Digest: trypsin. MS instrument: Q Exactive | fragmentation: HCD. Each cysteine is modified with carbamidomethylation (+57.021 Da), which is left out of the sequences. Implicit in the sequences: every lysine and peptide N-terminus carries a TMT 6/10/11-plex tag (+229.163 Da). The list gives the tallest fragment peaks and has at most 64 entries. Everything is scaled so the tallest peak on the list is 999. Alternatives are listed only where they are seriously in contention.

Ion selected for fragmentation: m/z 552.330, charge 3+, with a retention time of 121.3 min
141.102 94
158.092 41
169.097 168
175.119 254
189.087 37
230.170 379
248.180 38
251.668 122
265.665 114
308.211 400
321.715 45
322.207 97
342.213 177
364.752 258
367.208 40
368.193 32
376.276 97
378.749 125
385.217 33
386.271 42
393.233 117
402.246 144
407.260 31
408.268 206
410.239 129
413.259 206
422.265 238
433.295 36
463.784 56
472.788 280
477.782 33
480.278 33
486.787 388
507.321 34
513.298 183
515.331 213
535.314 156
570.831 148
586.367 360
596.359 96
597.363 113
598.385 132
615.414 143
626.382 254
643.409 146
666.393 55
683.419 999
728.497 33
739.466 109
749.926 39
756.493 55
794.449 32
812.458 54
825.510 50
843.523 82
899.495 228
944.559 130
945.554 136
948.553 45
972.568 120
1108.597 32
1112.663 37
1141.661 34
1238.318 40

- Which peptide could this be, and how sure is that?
  RGSLLSEPAIQVR [almost certain]

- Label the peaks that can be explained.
  683.419: y6
486.787: b7^2
230.170: cleaved tag
586.367: y5
175.119: y1
626.382: b4-NH3
422.265: b6^2
899.495: y8
515.331: y4
413.259: b6-H2O^2
513.298: b3-NH3
342.213: y6^2
169.097: int PA
535.314: b8^2
570.831: b9^2
643.409: b4
402.246: y3
615.414: a4
410.239: int PAIQ
378.749: b5^2
972.568: b7
265.665: b3^2
739.466: b5-NH3
322.207: b4^2
141.102: int PA-CO
843.523: b6
666.393: y6-NH3
756.493: b5
812.458: y7
825.510: b6-H2O
386.271: b1
158.092: y1-NH3
477.782: b7-H2O^2
728.497: a5
385.217: y3-NH3
794.449: y7-H2O

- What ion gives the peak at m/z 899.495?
  The ion at m/z 899.495 is y8, corresponding to the last 8 residues (SEPAIQVR), charge 1+.

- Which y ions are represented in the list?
  y1, y3, y4, y5, y6, y7 and y8.

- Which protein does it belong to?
  Kinesin-like protein KIF13B (KIF13B, Q9NQT8), residues 730 to 742.